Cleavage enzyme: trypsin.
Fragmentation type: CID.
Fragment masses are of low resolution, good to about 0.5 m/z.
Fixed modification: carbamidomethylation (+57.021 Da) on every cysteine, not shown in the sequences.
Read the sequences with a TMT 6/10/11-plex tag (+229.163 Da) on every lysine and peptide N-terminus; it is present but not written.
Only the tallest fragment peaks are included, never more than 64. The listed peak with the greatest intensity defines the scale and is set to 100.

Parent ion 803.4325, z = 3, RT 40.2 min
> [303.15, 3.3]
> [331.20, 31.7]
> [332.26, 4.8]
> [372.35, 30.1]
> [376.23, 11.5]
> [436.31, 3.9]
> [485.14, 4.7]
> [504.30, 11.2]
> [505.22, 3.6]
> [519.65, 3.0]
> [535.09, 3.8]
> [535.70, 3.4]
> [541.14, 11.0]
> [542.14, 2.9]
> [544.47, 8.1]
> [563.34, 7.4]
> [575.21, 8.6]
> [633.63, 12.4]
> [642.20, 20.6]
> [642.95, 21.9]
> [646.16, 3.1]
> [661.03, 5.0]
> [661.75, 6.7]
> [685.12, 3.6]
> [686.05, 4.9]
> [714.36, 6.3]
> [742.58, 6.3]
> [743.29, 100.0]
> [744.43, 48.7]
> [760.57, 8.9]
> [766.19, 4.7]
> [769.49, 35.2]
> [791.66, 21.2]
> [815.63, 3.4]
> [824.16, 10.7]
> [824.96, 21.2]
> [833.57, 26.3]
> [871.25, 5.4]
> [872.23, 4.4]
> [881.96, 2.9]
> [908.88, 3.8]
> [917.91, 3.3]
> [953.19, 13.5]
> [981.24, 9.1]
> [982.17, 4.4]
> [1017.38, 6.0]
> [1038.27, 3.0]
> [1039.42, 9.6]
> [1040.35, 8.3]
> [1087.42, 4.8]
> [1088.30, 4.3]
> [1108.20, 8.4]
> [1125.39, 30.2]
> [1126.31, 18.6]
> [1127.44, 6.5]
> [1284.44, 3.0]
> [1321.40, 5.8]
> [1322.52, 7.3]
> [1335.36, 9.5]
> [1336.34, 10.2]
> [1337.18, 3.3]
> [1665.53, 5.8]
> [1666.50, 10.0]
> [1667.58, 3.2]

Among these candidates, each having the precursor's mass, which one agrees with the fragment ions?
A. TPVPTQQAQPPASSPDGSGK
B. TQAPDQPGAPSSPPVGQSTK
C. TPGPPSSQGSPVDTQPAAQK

Option C. The matched b and y ions number 5 for A, 7 for B and 22 for C.

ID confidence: firm
Annotation: 303.15 = a1, 331.20 = b1, 372.35 = y5++, 376.23 = y1, 436.31 = y6++, 485.14 = b3, 504.30 = y2, 505.22 = y2 iso1, 544.47 = y8++, 563.34 = b10++, 575.21 = y3, 633.63 = y10-H2O++ or y10-NH3++, 642.20 = y10++, 646.16 = y4, 686.05 = y11++, 714.36 = y12++, 743.29 = y5, 744.43 = y5 iso1, 760.57 = b14-H2O++, 766.19 = b6, 769.49 = b14++, 824.16 = b15-H2O++, 833.57 = b15++, 871.25 = y6, 881.96 = b16++, 981.24 = b8, 982.17 = b8 iso1, 1038.27 = b9, 1039.42 = y19++, 1087.42 = y8, 1125.39 = b10, 1126.31 = b10 iso1, 1321.40 = b12, 1665.53 = b15